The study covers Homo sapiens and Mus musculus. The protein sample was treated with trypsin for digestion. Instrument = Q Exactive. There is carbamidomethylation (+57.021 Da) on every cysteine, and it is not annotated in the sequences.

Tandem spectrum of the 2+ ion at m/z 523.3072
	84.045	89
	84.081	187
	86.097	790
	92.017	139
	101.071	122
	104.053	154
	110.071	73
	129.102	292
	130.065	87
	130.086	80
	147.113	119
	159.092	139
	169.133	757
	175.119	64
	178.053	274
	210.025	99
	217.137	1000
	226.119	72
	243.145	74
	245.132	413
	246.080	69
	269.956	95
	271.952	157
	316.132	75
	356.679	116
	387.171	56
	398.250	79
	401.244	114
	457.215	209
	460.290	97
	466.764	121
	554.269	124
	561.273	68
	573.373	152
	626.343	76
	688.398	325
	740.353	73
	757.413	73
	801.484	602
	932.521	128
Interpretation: LMLDLNKAK [firm]
Formula: C46H84N12O13S
Calculated mass: 1044.6002 Da
Mass error: -0.3 ppm
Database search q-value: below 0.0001
Order not shown by the fragments: N6-A8
Interpreted peaks:
- immonium K-NH3, 84.081
- immonium L/I, 86.097
- immonium M, 104.053
- y(1)-H2O+, 129.102
- y(1)-NH3+, 130.086
- y(1)+, 147.113
- a(2)+, 217.137
- int. NK, 243.145
- b(2)+, 245.132
- y(7)++, 401.244
- y(4)+, 460.290
- y(8)++, 466.764
- y(5)+, 573.373
- y(6)+, 688.398
- y(7)+, 801.484
- y(8)+, 932.521